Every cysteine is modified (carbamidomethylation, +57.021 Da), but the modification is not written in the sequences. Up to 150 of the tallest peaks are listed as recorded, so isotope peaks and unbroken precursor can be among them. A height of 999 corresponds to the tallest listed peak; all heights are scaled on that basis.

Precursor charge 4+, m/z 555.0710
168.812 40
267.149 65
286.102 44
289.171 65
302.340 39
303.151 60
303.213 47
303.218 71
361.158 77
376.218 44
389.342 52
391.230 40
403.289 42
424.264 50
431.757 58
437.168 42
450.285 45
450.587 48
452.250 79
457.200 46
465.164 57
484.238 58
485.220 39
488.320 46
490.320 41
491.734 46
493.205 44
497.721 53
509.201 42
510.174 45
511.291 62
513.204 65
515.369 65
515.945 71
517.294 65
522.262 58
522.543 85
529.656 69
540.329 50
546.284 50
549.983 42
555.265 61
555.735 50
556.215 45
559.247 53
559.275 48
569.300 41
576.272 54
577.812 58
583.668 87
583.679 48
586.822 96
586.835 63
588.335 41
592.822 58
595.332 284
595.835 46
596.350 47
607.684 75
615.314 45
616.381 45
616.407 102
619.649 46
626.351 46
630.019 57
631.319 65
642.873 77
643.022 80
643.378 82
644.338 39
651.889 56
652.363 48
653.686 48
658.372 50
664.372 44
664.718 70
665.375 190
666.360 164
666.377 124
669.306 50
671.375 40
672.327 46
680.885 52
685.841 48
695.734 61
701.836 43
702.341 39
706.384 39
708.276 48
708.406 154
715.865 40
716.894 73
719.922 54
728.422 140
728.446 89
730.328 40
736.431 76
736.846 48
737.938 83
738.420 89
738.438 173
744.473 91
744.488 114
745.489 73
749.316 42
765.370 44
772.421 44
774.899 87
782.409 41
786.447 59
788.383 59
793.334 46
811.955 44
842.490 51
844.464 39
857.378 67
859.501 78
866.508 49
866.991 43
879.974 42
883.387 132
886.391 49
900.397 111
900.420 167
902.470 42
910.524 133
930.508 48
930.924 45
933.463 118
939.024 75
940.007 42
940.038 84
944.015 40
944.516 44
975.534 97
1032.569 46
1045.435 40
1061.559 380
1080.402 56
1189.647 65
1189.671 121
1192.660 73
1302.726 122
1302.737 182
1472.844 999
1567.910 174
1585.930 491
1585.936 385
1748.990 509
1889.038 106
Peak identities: 303.21 y2; 515.37 y4; 616.41 y5; 744.47 y6; 859.50 y7; 1061.56 y9; 1189.65 y10; 595.33 y10++; 1302.74 y11; 708.41 y12++; 1472.84 y13; 1585.93 y14; 1748.99 y15; 583.67 y15+++; 910.52 y16++; 939.02 y17++; 626.35 y17+++; 664.37 y18+++; 586.82 y10-NH3++; 642.87 y11-H2O++; 728.42 y13-NH3++; 1567.91 y14-H2O; 930.51 y17-NH3++; 452.25 b5-NH3; 615.31 b6-NH3; 671.38 b13-NH3++; 595.84 y10++ M+1; 643.38 y11-H2O++ M+1
Top hit: LINGAYIGILKSN[+0.9840]DQTIVRK
Estimated probability: 0.95
Alternatives: -
PTMs: deamidation on N13 | Theoretical neutral mass: 2216.2529 Da | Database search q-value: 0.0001 | Taxon: Chryseobacterium nematophagum | Precursor neutral mass: 2216.255 Da | Order not fixed by the main ion series: S12-N13, I17-V18, R19-K20

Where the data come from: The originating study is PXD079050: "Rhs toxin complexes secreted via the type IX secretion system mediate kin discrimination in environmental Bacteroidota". The sample was taken from Chryseobacterium nematophagum. Experimental condition: material: culture supernatant (secreted proteins); genotype: wild type; time: overnight culture; extract: TCA precipitation. Proteolysis was carried out with trypsin. Instrument: timsTOF HT.